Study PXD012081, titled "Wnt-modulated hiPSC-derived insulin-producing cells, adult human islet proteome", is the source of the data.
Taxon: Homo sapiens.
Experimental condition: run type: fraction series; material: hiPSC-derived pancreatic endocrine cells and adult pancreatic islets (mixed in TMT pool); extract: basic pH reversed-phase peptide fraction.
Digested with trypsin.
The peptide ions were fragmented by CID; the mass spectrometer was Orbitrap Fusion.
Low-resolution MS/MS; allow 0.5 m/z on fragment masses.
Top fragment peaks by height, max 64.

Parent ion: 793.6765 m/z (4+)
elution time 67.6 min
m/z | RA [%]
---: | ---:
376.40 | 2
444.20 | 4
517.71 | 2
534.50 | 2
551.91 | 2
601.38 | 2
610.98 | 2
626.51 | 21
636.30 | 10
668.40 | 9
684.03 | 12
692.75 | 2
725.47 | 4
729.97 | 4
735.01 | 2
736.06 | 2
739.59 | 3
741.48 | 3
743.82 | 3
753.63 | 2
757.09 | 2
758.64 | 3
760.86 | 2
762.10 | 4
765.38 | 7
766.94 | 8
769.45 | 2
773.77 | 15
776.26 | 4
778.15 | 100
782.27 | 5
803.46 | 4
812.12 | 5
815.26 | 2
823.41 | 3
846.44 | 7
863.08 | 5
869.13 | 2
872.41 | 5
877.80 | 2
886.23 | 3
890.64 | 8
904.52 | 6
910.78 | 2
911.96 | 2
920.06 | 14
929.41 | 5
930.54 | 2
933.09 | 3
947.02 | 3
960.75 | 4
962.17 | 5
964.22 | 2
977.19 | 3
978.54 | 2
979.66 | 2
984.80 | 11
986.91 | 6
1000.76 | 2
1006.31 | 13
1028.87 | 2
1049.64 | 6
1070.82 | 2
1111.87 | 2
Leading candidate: (tmt)-K(tmt)LGEM(ox)WNNTAADDK(tmt)Q(deam)PYEK(tmt)
Probability correct: 85%
Other possibilities: (tmt)-K(tmt)LGEM(ox)WNN(deam)TAADDK(tmt)QPYEK(tmt), 5%
Same sequence; the site is what is uncertain.
PTMs: a TMT 6/10/11-plex tag on the N-terminus, a TMT 6/10/11-plex tag on K1, oxidation on M5, a TMT 6/10/11-plex tag on K14, deamidation on Q15 and a TMT 6/10/11-plex tag on K19; Chemical formula: C129[13C]16H227N29[15N]4O43S; Matched intensity: 20%; Cleavages seen: 8 of 18; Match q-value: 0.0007; From protein: High mobility group protein B1 (HMGB1, P09429); Location: 128-146; Precursor neutral mass: 3170.677 Da
Peak labels for the leading candidate: y1 (376.40), y3 (668.40), y4 (765.38), y6^2 (626.51), y7^2 (684.03), y11^2 (863.08), y12^2 (920.06), y13^2 (977.19), b3-H2O (739.59)